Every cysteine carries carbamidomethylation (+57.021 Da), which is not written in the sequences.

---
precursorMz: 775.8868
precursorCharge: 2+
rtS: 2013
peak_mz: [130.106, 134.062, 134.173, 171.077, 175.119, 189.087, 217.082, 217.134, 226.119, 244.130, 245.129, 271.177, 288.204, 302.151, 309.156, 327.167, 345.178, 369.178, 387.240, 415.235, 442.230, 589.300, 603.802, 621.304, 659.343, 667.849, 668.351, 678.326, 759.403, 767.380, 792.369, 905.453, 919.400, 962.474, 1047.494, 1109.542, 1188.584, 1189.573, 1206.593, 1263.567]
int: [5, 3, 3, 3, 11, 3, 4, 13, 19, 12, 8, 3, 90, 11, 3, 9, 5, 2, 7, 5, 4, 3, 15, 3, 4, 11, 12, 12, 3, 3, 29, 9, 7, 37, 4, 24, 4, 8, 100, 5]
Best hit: TDKPFGINGSMDLR
Confidence in the match: very high
Molecular formula: C66H107N19O22S
Calculated monoisotopic mass: 1549.7559 Da
Bonds covered: 10 of 13
Measured neutral mass: 1549.759 Da
Order taken from the database: T1-D2, S10-D12
Annotation: y1 at 175.119, a2 at 189.087, b2 at 217.082, PF-CO internal at 217.134, DK internal at 244.130, PF internal at 245.129, y2-NH3 at 271.177, y2 at 288.204, PFG internal at 302.151, b3-H2O at 327.167, b3 at 345.178, PFGI internal at 415.235, b4 at 442.230, b5 at 589.300, y11++ at 603.802, y5 at 621.304, y12-NH3++ at 659.343, y12++ at 667.849, y12++ iso1 at 668.351, y6 at 678.326, b7 at 759.403, p-NH3++ at 767.380, y7 at 792.369, y8 at 905.453, y9 at 962.474, y10 at 1109.542, y11-H2O at 1188.584, y11-NH3 at 1189.573, y11 at 1206.593, b12 at 1263.567

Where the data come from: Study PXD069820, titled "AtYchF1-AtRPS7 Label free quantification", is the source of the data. Origin (species): Arabidopsis thaliana. Sample details: material: whole seedlings; time: 11 days old. enzyme=trypsin. Instrument and fragmentation method: Orbitrap Fusion Lumos, HCD.